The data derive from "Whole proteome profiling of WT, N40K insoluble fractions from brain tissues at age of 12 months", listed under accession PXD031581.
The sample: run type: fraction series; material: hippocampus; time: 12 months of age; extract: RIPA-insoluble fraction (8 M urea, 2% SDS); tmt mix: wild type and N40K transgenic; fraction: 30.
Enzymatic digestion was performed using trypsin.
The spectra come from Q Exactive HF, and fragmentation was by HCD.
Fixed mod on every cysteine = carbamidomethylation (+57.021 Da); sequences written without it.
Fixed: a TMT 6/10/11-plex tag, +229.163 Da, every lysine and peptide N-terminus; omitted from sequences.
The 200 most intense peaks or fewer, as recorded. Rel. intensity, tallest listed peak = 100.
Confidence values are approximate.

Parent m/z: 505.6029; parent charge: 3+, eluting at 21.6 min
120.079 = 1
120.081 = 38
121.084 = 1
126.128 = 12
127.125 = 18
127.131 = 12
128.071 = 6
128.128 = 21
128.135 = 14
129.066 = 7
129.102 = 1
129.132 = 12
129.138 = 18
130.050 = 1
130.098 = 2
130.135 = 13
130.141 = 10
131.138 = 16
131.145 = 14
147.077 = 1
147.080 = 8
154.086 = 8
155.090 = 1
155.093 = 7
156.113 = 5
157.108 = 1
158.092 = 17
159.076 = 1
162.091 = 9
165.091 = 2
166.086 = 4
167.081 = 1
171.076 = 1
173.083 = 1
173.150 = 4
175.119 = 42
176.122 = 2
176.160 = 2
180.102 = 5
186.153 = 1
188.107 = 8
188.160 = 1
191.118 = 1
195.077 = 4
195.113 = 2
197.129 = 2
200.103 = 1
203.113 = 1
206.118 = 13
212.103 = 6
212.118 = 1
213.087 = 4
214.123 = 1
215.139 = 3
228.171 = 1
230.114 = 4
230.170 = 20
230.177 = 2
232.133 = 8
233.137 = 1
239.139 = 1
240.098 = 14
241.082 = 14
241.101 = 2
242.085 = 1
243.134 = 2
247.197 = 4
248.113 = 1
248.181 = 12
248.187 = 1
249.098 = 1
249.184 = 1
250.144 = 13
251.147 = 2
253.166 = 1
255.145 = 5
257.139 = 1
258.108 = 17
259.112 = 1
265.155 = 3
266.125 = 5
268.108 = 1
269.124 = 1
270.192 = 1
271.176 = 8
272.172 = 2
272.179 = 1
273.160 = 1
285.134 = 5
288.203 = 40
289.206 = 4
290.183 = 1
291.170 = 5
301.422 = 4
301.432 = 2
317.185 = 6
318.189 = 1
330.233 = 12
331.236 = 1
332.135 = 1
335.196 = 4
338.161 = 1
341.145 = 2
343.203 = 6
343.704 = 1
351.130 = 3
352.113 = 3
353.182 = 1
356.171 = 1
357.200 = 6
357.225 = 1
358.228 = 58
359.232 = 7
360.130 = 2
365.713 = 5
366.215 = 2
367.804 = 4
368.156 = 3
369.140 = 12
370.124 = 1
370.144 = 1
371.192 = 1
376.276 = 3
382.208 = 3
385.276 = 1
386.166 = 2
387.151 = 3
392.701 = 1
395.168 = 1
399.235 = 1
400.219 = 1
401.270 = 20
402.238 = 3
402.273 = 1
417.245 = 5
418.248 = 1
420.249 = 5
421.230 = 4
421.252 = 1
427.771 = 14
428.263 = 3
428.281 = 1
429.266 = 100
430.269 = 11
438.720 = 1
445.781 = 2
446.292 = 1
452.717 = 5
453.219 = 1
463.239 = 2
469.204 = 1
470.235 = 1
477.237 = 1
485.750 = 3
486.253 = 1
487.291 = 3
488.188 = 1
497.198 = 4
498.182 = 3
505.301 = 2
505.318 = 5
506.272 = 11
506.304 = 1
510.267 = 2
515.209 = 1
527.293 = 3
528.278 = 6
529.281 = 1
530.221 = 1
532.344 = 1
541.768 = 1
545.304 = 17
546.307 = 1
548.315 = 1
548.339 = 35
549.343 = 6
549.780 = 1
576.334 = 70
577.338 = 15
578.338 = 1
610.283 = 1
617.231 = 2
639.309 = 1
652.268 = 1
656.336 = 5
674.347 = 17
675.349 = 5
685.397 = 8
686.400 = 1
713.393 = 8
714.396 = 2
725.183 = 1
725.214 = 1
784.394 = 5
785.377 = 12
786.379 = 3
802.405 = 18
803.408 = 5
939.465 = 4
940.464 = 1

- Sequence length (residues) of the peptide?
  A total of 10 residues.

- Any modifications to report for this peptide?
  Nope.

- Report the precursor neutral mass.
  1513.787 Da, i.e. (m/z − 1.00728) × 3.

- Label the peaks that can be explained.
  175.119 → y1
288.203 → y2
417.245 → y3
545.304 → y4
674.347 → y5
802.405 → y6
939.465 → y7
470.235 → y7++
358.228 → b1
429.266 → b2
576.334 → b3
713.393 → b4
357.200 → b4++
421.230 → b5++
485.750 → b6++
549.780 → b7++
157.108 → y1-H2O
158.092 → y1-NH3
270.192 → y2-H2O
271.176 → y2-NH3
399.235 → y3-H2O
400.219 → y3-NH3
527.293 → y4-H2O
528.278 → y4-NH3
656.336 → y5-H2O
784.394 → y6-H2O
785.377 → y6-NH3
392.701 → y6-H2O++
477.237 → b6-NH3++
330.233 → a1
401.270 → a2
548.339 → a3
685.397 → a4
215.139 → int EL-CO
230.114 → int QE-CO
240.098 → int QE-H2O
243.134 → int EL
257.139 → int FH-CO
258.108 → int QE
266.125 → int HQ
285.134 → int FH
353.182 → int QEL-H2O
356.171 → int AFH
368.156 → int QEQ-H2O
369.140 → int EQE-H2O
371.192 → int QEL
386.166 → int QEQ
387.151 → int EQE
395.168 → int HQE
515.209 → int QEQE
120.081 → immonium F
230.170 → whole tag
126.128 → reporter ion
127.125 → reporter ion
127.131 → reporter ion
128.128 → reporter ion
128.135 → reporter ion
129.132 → reporter ion
129.138 → reporter ion
130.135 → reporter ion
130.141 → reporter ion
131.138 → reporter ion
131.145 → reporter ion
121.084 → immonium F isotope
176.122 → y1 isotope
241.101 → int QE-H2O isotope
259.112 → int QE isotope
272.179 → y2-NH3 isotope
289.206 → y2 isotope
331.236 → a1 isotope
359.232 → b1 isotope
370.144 → int EQE-H2O isotope
402.273 → a2 isotope
418.248 → y3 isotope
430.269 → b2 isotope
486.253 → b6++ isotope
529.281 → y4-NH3 isotope
546.307 → y4 isotope
549.343 → a3 isotope
577.338 → b3 isotope
578.338 → b3 2nd isotope
675.349 → y5 isotope
686.400 → a4 isotope
714.396 → b4 isotope
786.379 → y6-NH3 isotope
803.408 → y6 isotope
940.464 → y7 isotope

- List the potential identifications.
  QAFHQEQELR, 0.99

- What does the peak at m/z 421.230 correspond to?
  At m/z 421.230: b5++, corresponding to the first 5 residues (QAFHQ), charge 2+.

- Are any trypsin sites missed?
  Zero missed sites.